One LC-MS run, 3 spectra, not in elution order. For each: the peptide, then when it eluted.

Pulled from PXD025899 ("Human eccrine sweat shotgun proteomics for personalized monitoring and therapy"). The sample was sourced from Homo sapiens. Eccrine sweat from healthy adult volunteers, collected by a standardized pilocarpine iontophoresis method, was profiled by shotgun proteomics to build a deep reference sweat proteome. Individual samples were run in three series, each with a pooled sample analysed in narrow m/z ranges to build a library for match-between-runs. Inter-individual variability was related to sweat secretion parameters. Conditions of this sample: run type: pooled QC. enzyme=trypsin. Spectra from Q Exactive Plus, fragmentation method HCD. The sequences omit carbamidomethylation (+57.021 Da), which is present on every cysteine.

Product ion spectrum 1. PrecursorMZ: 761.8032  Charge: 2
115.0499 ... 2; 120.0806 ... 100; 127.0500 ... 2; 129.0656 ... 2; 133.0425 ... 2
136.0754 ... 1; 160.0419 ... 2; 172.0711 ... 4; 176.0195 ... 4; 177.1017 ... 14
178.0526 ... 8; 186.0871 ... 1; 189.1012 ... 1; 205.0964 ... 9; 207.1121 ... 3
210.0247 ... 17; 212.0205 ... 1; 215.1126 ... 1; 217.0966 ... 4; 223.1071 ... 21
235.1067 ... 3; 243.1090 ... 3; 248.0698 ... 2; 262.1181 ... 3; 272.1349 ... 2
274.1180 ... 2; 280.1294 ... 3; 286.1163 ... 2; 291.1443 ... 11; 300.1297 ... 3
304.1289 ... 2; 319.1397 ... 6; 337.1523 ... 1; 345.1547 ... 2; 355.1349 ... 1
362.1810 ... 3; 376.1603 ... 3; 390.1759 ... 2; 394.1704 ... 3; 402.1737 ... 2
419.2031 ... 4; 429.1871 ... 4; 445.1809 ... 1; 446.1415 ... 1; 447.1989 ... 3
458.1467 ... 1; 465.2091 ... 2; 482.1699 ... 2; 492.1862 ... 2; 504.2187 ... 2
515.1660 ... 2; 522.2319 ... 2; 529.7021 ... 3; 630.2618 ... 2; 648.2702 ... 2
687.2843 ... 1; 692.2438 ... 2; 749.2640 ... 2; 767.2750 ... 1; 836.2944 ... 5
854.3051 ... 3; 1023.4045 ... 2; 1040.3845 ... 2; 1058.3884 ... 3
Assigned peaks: y2 +FG 223.1071 | y3 +G 280.1294 | y4 +G 337.1523 | y5 +G 394.1704 | y6 +A 465.2091 | y7 +G 522.2319 | b2 +FS 235.1067 | b4 +SC 482.1699 | b9 767.2750 | b10 +S 854.3051 | b12 +FG 1058.3884 | y2-H2O 205.0964 | y3-H2O 262.1181 | y4-H2O 319.1397 | b2-H2O 217.0966 | b3-H2O 304.1289 | b8-H2O 692.2438 | b9-H2O 749.2640 | b10-H2O 836.2944 | b12-H2O 1040.3845 | a2 207.1121 | int. GG 115.0499 | int. GA 129.0656 | int. GGG 172.0711 | int. GAG 186.0871 | int. GAGG 243.1090 | int. SC 248.0698 | immonium F 120.0806 | immonium C(cam) 133.0425
Leading candidate: FSSCGGGGGSFGAGGGFG (99%)
RT (min): 65.2

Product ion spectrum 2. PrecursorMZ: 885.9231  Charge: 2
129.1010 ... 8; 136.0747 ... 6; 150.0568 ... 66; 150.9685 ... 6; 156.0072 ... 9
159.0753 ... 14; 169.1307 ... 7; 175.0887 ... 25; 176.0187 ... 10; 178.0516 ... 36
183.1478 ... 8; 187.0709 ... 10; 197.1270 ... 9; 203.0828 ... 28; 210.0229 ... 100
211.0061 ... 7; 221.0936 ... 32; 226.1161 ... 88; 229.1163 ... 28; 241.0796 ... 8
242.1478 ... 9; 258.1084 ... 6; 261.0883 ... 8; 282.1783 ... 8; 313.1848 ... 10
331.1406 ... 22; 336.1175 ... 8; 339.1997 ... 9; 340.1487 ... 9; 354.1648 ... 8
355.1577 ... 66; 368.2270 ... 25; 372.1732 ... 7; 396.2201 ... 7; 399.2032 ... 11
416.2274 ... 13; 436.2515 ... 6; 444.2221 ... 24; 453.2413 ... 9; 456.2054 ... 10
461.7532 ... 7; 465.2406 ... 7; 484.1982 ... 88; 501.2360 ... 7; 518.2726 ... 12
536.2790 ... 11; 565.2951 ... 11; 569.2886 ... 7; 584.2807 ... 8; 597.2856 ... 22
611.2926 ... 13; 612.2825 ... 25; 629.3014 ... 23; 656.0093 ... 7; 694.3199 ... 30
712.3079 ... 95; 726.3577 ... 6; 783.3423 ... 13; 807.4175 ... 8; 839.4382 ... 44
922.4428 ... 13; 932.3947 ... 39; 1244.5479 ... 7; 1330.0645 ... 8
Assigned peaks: y1 +M 150.0568 | y2 +A 221.0936 | y3 +D 336.1175 | y8 932.3947 | b2 +AM 203.0828 | b4 +AG 331.1406 | b5 +L 444.2221 | b7 +GQ 629.3014 | b8 +P 726.3577 | b9 +L 839.4382 | b7-H2O 611.2926 | a2 175.0887 | a5 416.2274 | int. AGL 242.1478 | int. QPL 339.1997 | int. EEL-H2O 354.1648 | int. PQE 355.1577 | int. EEL 372.1732 | int. LGQP 396.2201 | int. QPLP 436.2515 | int. PQEE 484.1982 | int. PLPQE 565.2951 | int. PQEEL 597.2856 | int. PQEELD 712.3079
Leading candidate: AMAGLGQPLPQEELDAM (99%)
RT (min): 99.0

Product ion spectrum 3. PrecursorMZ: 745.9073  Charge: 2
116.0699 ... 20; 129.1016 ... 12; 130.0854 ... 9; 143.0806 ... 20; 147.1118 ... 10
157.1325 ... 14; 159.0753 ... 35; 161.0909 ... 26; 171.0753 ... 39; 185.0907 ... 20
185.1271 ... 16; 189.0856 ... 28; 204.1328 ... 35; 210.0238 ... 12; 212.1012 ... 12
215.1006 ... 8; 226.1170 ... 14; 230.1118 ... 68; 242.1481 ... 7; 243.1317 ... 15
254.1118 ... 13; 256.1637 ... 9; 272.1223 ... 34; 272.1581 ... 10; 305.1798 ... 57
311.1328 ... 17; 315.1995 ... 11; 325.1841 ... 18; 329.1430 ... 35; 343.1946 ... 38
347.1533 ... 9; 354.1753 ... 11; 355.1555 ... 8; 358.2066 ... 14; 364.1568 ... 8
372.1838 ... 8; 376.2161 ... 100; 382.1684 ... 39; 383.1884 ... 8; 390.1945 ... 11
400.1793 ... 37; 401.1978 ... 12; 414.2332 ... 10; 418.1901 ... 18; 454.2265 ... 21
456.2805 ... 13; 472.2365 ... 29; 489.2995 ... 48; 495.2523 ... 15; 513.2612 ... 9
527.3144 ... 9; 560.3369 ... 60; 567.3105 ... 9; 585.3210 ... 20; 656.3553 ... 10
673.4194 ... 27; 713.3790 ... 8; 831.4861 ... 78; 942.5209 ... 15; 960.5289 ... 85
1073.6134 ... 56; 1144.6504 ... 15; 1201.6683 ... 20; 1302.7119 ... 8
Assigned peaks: y1 +K 147.1118 | y2 +G 204.1328 | y3 +T 305.1798 | y4 +A 376.2161 | y5 +I 489.2995 | y6 +A 560.3369 | y7 +I 673.4194 | y9 +SA 831.4861 | y10 +E 960.5289 | y11 +L 1073.6134 | y12 +A 1144.6504 | y13 +G 1201.6683 | y14 +T 1302.7119 | b2 +ST 189.0856 | b4 +TG 347.1533 | b5 +A 418.1901 | y1-H2O 129.1016 | y1-NH3 130.0854 | y4-H2O 358.2066 | y10-H2O 942.5209 | b2-H2O 171.0753 | b3-H2O 272.1223 | b4-H2O 329.1430 | b5-H2O 400.1793 | b6-H2O 513.2612 | a2 161.0909 | a5 390.1945 | int. AL-CO 157.1325 | int. TG 159.0753 | int. AL 185.1271 | int. TGA-H2O 212.1012 | int. TGA 230.1118 | int. GAL 242.1481 | int. LE 243.1317 | int. AIA 256.1637 | int. SAI 272.1581 | int. TGAL 343.1946 | int. ALES 401.1978
Leading candidate: STTGALESAIAIATGK (99%)
RT (min): 104.4